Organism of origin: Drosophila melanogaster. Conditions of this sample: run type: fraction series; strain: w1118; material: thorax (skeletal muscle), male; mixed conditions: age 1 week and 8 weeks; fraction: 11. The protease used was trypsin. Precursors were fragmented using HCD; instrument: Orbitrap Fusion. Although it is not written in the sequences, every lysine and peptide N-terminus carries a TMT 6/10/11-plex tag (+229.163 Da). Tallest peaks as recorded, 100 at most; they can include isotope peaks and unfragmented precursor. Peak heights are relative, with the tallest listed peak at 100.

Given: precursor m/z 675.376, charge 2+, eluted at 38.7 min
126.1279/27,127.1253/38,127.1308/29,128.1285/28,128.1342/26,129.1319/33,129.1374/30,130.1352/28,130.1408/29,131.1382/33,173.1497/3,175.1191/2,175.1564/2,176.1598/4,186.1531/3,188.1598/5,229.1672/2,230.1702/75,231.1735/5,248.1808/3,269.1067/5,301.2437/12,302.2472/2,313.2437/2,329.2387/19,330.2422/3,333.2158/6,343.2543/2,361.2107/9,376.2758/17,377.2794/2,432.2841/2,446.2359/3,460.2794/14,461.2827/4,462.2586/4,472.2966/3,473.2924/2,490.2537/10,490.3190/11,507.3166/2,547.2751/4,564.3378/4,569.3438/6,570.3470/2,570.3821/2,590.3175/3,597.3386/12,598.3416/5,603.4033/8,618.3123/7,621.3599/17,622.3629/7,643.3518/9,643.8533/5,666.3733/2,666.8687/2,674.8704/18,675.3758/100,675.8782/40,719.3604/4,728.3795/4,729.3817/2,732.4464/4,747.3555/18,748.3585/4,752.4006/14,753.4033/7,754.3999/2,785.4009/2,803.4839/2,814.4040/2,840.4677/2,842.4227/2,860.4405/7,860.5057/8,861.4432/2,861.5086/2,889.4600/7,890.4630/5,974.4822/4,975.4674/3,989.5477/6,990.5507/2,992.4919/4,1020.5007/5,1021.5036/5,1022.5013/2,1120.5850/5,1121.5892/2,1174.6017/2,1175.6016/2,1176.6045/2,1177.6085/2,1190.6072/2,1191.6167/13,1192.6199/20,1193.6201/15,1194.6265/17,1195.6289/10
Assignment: MEGAEINK
Confidence in the match: 0.99
Modified residues: only the fixed ones | Chemical formula: C52[13C]8H102N12[15N]2O18S | Theoretical neutral mass: 1348.7426 Da | Share of listed intensity explained: 66% | Cleavages seen: 7 of 7
Peak assignments:
* 126.1279 = tag reporter
* 127.1253 = tag reporter
* 127.1308 = tag reporter
* 128.1285 = tag reporter
* 128.1342 = tag reporter
* 129.1319 = tag reporter
* 129.1374 = tag reporter
* 130.1352 = tag reporter
* 130.1408 = tag reporter
* 131.1382 = tag reporter
* 230.1702 = whole tag
* 231.1735 = whole tag+i
* 333.2158 = a1
* 361.2107 = b1
* 376.2758 = y1
* 377.2794 = y1+i
* 462.2586 = a2
* 473.2924 = y2-NH3
* 490.2537 = b2
* 490.3190 = y2
* 547.2751 = b3
* 590.3175 = a4
* 603.4033 = y3
* 618.3123 = b4
* 666.3733 = parent-H2O²⁺
* 666.8687 = parent-H2O²⁺+i
* 675.3758 = parent²⁺
* 675.8782 = parent²⁺+i
* 719.3604 = a5
* 732.4464 = y4
* 747.3555 = b5
* 748.3585 = b5+i
* 803.4839 = y5
* 842.4227 = b6-H2O
* 860.4405 = b6
* 860.5057 = y6
* 861.4432 = b6+i
* 861.5086 = y6+i
* 974.4822 = b7
* 989.5477 = y7
* 990.5507 = y7+i